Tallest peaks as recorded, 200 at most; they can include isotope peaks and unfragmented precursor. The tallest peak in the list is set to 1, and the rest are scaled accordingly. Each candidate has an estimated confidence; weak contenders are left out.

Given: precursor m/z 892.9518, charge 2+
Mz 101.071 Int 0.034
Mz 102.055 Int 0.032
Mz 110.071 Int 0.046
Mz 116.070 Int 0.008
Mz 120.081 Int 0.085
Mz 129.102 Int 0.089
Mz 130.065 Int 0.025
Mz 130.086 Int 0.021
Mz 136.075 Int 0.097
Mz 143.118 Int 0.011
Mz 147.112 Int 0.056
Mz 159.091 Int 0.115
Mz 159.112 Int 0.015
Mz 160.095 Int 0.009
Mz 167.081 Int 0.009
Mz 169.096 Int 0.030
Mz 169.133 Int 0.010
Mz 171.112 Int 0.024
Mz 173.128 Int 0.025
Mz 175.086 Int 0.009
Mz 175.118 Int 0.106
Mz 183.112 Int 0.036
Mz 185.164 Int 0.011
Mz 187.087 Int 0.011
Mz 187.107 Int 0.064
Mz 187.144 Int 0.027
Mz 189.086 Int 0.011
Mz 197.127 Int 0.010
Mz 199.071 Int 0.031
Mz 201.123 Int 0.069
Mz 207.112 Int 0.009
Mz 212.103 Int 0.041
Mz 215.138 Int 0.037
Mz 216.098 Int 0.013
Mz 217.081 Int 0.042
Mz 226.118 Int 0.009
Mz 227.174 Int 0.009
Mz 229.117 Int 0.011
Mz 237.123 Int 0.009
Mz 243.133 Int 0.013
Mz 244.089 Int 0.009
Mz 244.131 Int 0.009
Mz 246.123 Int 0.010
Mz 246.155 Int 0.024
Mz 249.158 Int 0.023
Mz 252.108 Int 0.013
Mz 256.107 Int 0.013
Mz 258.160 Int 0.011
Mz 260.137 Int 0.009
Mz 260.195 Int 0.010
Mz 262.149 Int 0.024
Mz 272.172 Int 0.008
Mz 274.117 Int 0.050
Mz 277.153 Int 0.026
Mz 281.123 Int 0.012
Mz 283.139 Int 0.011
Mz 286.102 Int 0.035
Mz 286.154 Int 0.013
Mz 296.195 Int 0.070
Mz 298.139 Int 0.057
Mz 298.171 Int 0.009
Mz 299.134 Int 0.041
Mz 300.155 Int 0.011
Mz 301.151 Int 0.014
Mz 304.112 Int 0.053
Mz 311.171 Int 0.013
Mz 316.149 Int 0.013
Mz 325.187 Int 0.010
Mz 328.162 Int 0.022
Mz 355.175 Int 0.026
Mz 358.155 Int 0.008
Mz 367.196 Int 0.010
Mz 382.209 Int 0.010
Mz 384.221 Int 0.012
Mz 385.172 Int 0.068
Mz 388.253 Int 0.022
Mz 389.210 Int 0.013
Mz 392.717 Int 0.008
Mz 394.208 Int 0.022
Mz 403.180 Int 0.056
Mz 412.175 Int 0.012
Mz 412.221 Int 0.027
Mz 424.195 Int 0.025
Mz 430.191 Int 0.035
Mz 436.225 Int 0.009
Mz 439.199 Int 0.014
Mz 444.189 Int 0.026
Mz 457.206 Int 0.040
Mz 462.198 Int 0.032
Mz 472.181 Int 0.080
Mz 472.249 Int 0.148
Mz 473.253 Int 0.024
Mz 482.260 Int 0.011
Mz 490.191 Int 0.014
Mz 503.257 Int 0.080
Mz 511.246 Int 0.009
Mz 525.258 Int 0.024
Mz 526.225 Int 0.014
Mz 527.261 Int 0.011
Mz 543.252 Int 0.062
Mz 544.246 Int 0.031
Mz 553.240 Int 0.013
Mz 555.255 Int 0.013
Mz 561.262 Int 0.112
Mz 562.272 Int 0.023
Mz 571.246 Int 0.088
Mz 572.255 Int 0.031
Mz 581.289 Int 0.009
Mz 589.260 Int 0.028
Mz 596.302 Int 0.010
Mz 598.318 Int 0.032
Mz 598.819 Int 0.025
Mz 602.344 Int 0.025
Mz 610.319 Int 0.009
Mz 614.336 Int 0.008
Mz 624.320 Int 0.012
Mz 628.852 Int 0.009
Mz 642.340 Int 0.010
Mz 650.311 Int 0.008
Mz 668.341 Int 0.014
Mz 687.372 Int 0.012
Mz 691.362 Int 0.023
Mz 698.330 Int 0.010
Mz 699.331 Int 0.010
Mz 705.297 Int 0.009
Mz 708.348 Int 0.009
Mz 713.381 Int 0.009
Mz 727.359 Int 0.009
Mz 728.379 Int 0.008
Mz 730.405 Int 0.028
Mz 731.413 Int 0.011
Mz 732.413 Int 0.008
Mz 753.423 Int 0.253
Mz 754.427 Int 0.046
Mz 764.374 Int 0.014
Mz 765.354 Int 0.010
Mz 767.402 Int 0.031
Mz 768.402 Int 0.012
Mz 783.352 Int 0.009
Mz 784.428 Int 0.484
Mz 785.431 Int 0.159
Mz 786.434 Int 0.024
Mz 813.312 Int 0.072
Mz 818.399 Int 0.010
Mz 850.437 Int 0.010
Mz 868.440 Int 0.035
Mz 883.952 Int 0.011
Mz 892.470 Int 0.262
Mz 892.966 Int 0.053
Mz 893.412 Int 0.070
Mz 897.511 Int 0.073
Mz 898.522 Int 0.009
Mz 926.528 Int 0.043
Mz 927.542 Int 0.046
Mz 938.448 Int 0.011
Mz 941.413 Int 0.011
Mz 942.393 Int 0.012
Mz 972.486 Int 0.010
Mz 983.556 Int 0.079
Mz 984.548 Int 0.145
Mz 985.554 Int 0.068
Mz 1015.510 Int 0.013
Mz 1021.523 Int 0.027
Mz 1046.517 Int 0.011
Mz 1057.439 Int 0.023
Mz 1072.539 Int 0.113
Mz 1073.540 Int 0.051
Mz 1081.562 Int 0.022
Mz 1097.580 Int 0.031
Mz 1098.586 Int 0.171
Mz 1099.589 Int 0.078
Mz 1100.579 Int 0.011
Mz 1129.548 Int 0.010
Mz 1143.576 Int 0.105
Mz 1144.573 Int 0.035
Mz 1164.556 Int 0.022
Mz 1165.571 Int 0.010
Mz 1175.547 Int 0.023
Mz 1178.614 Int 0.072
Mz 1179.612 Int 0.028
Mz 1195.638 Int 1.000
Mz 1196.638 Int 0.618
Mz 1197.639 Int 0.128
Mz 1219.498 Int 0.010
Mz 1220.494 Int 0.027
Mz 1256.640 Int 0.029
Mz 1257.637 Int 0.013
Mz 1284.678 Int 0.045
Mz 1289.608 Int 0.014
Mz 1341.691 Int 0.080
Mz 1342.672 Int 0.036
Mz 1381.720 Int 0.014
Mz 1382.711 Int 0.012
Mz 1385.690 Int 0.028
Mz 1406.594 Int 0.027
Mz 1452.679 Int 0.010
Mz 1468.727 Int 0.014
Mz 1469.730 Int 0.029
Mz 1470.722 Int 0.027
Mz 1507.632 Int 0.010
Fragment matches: 175.118 (y1), 389.210 (y3), 503.257 (y4), 687.372 (y6), 784.428 (y7), 897.511 (y8), 984.548 (y9), 1098.586 (y10), 1195.638 (y11), 598.318 (y11++), 1381.720 (y12), 691.362 (y12++), 187.107 (b2), 316.149 (b3), 403.180 (b4), 589.260 (b5), 767.402 (y7-NH3), 1081.562 (y10-NH3), 1178.614 (y11-NH3), 169.096 (b2-H2O), 298.139 (b3-H2O), 385.172 (b4-H2O), 571.246 (b5-H2O), 159.112 (a2), 561.262 (a5), 173.128 (int SL-CO), 183.112 (int SL-H2O), 189.086 (int SE-CO), 199.071 (int SE-H2O), 201.123 (int SL), 212.103 (int PN), 217.081 (int SE), 246.123 (int SW-CO), 256.107 (int SW-H2O), 274.117 (int SW), 281.123 (int PNS-H2O), 286.102 (int SES-H2O), 299.134 (int PNS), 304.112 (int SES), 490.191 (int SESW), 610.319 (int PAINVD), 102.055 (immonium E), 159.091 (immonium W), 160.095 (immonium W 13C), 598.819 (y11++ 13C), 768.402 (y7-NH3 13C), 785.431 (y7 13C), 786.434 (y7 13C2), 898.522 (y8 13C), 985.554 (y9 13C), 1099.589 (y10 13C), 1179.612 (y11-NH3 13C), 1196.638 (y11 13C), 1197.639 (y11 13C2)
Sequence: VSESWPNSLPAINVDR isolated at M+1
Match confidence: strong, 90%
PTMs: none
Calculated mass: 1782.8901 Da
Neutral mass: 1783.889 Da (M+1 peak)
Residues whose order the peaks leave open: V1-S2, A11-I12, V14-D15
Likely co-fragmented peptide: VAGTAELAGFDPAIPEAR (2+), giving 171.112 (b2), 246.155 (y2), 472.249 (y4), 642.340 (b7), 713.381 (b8), 753.423 (y7), 1015.510 (y9), 1072.539 (y10), 1129.548 (b12), 1143.576 (y11)

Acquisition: This one is from Vibrio cholerae O1 biovar El Tor str. N16961. Protease used: trypsin. How were the spectra acquired? On Q Exactive Plus, using HCD.